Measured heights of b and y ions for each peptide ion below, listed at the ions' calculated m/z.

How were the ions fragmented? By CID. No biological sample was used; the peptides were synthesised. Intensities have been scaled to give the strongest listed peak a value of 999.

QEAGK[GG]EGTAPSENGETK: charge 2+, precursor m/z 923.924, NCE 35
386.17 20 b4
434.22 30 y4
548.27 100 y5
610.28 20 y12++
628.30 20 b5
677.31 30 y6
731.34 40 y13++
757.35 30 b6
759.86 70 y14++
764.34 30 y7
795.37 200 y15++
814.37 10 b7
859.90 70 y16++
861.39 819 y8
915.42 999 b8
932.43 190 y9
986.45 110 b9
1033.48 50 y10
1090.50 260 y11
1219.54 160 y12
1299.58 30 b12
1461.68 10 y13
1518.70 20 y14

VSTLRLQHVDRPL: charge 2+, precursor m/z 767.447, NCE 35
229.15 30 y2
288.16 10 b3
385.26 400 y3
399.75 20 b7++
401.24 20 b4
432.74 10 y7++
468.27 60 b8++
489.28 20 y8++
500.28 60 y4
517.81 30 b9++
557.34 110 b5
567.33 50 y9++
575.32 170 b10++
599.35 80 y5
623.87 80 y10++
653.37 699 b11++
670.42 60 b6
674.40 60 y11++
701.90 100 b12++
717.91 20 y12++
736.41 460 y6
798.48 90 b7
864.47 40 y7
935.54 70 b8
977.55 120 y8
1034.61 80 b9
1133.65 30 y9
1149.64 999 b10

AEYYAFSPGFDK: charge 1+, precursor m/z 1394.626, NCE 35
466.23 60 y4
527.21 40 b4
563.28 999 y5
598.25 20 b5
650.31 490 y6
745.32 60 b6
797.38 250 y7
832.35 60 b7
868.42 140 y8
929.40 20 b8
986.43 10 b9
1031.48 60 y9
1133.49 20 b10
1194.55 90 y10
1248.52 80 b11
1323.59 20 y11

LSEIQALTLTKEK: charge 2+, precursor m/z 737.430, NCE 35
276.16 80 y2
330.17 190 b3
404.25 100 y3
443.25 130 b4
505.30 270 y4
516.31 40 y9++
571.31 100 b5
572.85 360 y10++
618.38 250 y5
637.37 420 y11++
642.35 130 b6
664.38 40 b12++
680.89 549 y12++
719.43 999 y6
755.43 80 b7
832.51 599 y7
856.48 60 b8
903.55 929 y8
969.56 50 b9
1031.61 939 y9
1070.61 50 b10
1144.69 240 y10
1198.70 20 b11
1273.74 80 y11
1327.75 160 b12
1360.77 10 y12

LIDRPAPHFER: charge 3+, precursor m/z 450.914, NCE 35
175.12 252 y1
227.18 61 b2
249.66 40 b4++
294.65 50 y4++
298.18 20 b5++
304.16 91 y2
333.70 81 b6++
342.20 30 b3
343.17 272 y5++
378.69 61 y6++
382.23 61 b7++
427.22 192 y7++
450.76 10 b8++
498.30 61 b4
505.27 303 y8++
524.29 71 b9++
562.78 999 y9++
588.29 151 y4
588.81 242 b10++
595.36 30 b5
619.33 434 y10++
666.39 202 b6
685.34 61 y5
763.45 30 b7
853.43 30 y7

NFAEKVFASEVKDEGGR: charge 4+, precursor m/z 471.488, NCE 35
175.12 10 y1
267.12 20 y5++
289.16 20 y3
295.65 20 b5++
297.15 20 y8+++
326.16 110 y9+++
331.17 390 y6++
345.18 290 b6++
349.84 270 y10+++
380.70 320 y7++
398.86 719 y11+++
418.20 40 y4
418.72 330 b7++
431.89 290 y12+++
445.22 150 y8++
450.91 40 b12+++
454.24 340 b8++
462.20 130 b4
488.74 759 y9++
489.25 370 b13+++
497.75 30 b9++
524.26 889 y10++
532.26 20 b14+++
533.23 50 y5
541.28 10 y15+++
551.27 40 b15+++
562.27 90 b10++
570.28 60 b16+++
590.29 110 b5
597.79 999 y11++
611.81 20 b11++
647.33 50 y12++
661.33 30 y6
675.86 20 b12++
689.36 250 b6
760.39 30 y7
826.40 10 b15++
836.43 40 b7
907.47 20 b8

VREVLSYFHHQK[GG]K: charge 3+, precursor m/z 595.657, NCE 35
256.18 30 b2
259.16 20 y3++
299.19 30 b5++
327.69 270 y4++
342.71 20 b6++
385.22 60 b3
389.25 280 y2
396.22 420 y5++
424.24 20 b7++
469.75 310 y6++
484.29 120 b4
497.77 30 b8++
517.31 320 y3
551.28 30 y7++
566.30 519 b9++
634.83 390 b10++
651.34 70 y9++
654.37 999 y4
684.40 260 b6
698.86 380 b11++
700.88 110 y10++
765.40 190 y11++
791.43 450 y5
819.93 400 b12++
843.45 20 y12++
847.47 430 b7
938.50 80 y6
994.54 679 b8
1131.59 270 b9
1268.65 30 b10

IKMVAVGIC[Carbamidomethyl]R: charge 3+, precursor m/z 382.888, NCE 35
175.12 20 y1
224.62 70 y3++
242.19 20 b2
253.13 509 y4++
272.17 50 b5++
302.67 410 y5++
321.70 609 b6++
335.15 350 y2
338.18 60 y6++
350.21 170 b7++
373.23 40 b3
406.76 100 b8++
448.23 200 y3
453.24 40 y8++
472.30 40 b4
486.77 20 b9++
505.26 999 y4
517.29 50 y9++
543.33 370 b5
604.32 70 y5
642.40 250 b6
699.42 50 b7

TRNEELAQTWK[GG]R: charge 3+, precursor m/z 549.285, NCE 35
175.12 80 y1
186.60 30 b3++
251.12 20 b4++
258.16 50 b2
302.17 80 y3++
315.65 60 b5++
352.70 140 y4++
372.20 230 b3
407.71 999 b7++
416.72 539 y5++
417.26 350 y2
452.24 180 y6++
471.74 240 b8++
501.24 140 b4
508.79 210 y7++
522.26 460 b9++
573.31 60 y8++
603.34 719 y3
615.30 70 b10++
630.28 310 b5
637.83 40 y9++
694.85 50 y10++
704.38 759 y4
736.37 210 b11++
743.37 500 b6
772.90 50 y11++
814.41 629 b7
832.44 270 y5
903.48 60 y6
942.46 140 b8
1043.51 30 b9